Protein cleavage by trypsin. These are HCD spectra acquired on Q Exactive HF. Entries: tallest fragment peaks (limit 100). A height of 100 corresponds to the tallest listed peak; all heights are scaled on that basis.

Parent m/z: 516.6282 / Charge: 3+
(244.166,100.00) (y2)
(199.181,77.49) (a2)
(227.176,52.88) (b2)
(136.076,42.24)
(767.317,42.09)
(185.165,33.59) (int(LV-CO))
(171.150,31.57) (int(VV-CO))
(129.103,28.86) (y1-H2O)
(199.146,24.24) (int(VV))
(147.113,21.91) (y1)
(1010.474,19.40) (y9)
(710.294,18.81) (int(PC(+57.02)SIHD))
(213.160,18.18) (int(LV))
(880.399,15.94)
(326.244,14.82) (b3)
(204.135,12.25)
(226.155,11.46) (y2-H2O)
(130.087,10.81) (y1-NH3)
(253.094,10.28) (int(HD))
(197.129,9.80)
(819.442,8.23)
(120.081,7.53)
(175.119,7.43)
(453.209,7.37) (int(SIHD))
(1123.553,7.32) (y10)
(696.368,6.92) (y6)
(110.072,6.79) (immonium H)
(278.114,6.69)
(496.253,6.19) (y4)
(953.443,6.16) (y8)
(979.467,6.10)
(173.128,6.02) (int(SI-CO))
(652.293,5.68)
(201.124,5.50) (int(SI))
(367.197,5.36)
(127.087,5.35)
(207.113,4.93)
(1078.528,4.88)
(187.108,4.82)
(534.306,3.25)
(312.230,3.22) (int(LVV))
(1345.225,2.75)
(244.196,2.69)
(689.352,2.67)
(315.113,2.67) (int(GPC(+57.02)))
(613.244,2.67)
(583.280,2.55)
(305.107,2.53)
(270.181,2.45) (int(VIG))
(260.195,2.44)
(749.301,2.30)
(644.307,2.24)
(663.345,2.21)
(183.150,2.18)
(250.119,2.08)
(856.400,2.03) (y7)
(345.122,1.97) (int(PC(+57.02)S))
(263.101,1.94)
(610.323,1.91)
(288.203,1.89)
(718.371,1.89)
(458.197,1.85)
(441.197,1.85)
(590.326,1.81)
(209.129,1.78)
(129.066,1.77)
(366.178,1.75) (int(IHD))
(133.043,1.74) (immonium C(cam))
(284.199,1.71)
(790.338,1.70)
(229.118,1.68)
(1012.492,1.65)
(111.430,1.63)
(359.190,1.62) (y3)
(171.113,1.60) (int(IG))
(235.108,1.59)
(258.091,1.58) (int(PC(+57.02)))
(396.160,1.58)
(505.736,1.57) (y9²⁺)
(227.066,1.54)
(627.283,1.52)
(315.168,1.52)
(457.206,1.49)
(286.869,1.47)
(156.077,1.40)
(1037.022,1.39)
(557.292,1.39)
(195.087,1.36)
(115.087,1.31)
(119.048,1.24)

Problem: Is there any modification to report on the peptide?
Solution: Yes. What should be reported: carbamidomethylation on C8.

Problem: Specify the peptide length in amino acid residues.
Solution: A total of 14 residues.

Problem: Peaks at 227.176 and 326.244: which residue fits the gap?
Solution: A difference of 99.068 is observed; it matches valine (V), residue mass 99.068.

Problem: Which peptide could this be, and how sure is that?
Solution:
#1 LLVVIGPC(+57.02)SIHDPK | almost certain

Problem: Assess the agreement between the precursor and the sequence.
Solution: Computed m/z 516.6253, giving +5.6 ppm error.

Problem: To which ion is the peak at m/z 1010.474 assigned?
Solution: You are looking at y9 at m/z 1010.474, which corresponds to the last 9 residues (GPCSIHDPK), charge 1+.

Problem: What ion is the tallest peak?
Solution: mz=244.166; ion=y2; description=the last 2 residues (PK), charge 1+

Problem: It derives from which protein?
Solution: Phospho-2-dehydro-3-deoxyheptonate aldolase (SMACR_08477, A0A8S8ZI64), residues 69 to 82.